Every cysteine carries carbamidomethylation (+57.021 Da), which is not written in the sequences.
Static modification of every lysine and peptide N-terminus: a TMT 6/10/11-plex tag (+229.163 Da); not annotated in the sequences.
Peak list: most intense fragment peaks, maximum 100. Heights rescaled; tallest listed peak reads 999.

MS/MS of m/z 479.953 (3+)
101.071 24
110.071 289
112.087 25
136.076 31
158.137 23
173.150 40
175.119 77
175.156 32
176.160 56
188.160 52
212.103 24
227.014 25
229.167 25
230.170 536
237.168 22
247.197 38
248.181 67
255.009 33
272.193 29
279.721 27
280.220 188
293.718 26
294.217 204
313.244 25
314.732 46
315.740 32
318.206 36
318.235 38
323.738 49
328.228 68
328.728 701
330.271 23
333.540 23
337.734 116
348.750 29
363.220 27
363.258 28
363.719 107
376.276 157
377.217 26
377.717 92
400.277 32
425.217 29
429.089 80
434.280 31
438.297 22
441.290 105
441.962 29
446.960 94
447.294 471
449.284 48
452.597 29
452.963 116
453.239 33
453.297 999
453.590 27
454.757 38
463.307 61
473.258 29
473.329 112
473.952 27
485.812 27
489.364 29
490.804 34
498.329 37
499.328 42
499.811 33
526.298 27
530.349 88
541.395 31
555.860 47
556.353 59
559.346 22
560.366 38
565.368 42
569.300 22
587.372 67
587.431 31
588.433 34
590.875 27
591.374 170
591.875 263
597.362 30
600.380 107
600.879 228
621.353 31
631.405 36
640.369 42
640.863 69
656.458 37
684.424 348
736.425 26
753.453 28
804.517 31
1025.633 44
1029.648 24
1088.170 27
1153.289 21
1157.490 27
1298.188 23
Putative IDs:
1. KS[Phospho]PGGPK	0.99
PTMs: phosphorylation on S2; Molecular formula: C53[13C]12H112N12[15N]3O18P; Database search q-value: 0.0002; Protein's organism: Rattus norvegicus; Neutral mass: 1436.837 Da; Order not fixed by the main ion series: none
Explained peaks: internal-PGG 212.103, intact tag 230.170, y_2++ 237.168, b_1++ 294.217, b_2-H3PO4++ 328.728, y_1 376.276, b_2++ 377.717, b_5-H3PO4++ 434.280, precursor-H3PO4+++ 447.294, b_4++ 454.757, y_2 473.329, precursor-H2O+++ 473.952, y_3 530.349, y_4 587.372, b_1 587.431, y_5 684.424, y_6-H3PO4 753.453

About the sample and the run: Species sampled: Rattus norvegicus. Experimental condition: strain: INS-1E; material: cell lysate; medium: Krebs-Ringer bicarbonate HEPES buffer; extract: TiO2 phosphopeptide-enriched; multiplexed conditions: high glucose 16.7 mM and low glucose 2.5 mM at 5, 30 and 60 min. enzyme=trypsin. These spectra were measured on LTQ Orbitrap Elite.